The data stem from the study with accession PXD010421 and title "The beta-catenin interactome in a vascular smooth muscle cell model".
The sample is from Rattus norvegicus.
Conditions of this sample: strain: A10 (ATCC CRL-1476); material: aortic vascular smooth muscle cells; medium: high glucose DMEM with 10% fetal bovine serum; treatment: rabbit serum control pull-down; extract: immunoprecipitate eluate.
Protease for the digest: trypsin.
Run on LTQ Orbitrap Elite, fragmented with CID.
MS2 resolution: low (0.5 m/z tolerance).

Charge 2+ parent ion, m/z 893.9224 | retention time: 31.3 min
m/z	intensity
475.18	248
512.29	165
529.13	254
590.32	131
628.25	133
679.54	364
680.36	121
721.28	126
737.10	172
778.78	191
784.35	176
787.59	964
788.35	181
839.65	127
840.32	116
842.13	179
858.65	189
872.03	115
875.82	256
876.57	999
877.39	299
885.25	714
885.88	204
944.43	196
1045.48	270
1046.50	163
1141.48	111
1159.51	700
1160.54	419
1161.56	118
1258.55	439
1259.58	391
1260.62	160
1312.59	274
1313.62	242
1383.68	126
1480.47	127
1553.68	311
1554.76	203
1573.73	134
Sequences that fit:
* NVTDVVNTC(cam)H(cam)DAGISK (85%)
* NVTDVVNTC(cam)HD(cam)AGISK (5%)
The doubt is over which residue is modified.
Modifications: carbamidomethylation on C9 and carbamidomethylation on H10 | Elemental formula: C72H119N23O28S | Calculated monoisotopic mass: 1785.8316 Da | Mass error: -0.7 ppm | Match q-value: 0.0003 | Stretches of unproven order: N1-V2, G13-I14, S15-K16
Peak annotations (first sequence): 475.18 = y5, 512.29 = b5-NH3, 529.13 = b5, 590.32 = y6, 628.25 = b6, 679.54 = y12++, 737.10 = y13++, 784.35 = y7, 787.59 = y14++, 885.25 = precursor-H2O++, 885.88 = precursor-NH3++, 944.43 = y8, 1045.48 = y9, 1046.50 = y9 isotope, 1141.48 = y10-H2O, 1159.51 = y10, 1160.54 = y10 isotope, 1258.55 = y11, 1259.58 = y11 isotope, 1312.59 = b11, 1313.62 = b11 isotope, 1383.68 = b12, 1553.68 = b14, 1554.76 = b14 isotope, 1573.73 = y14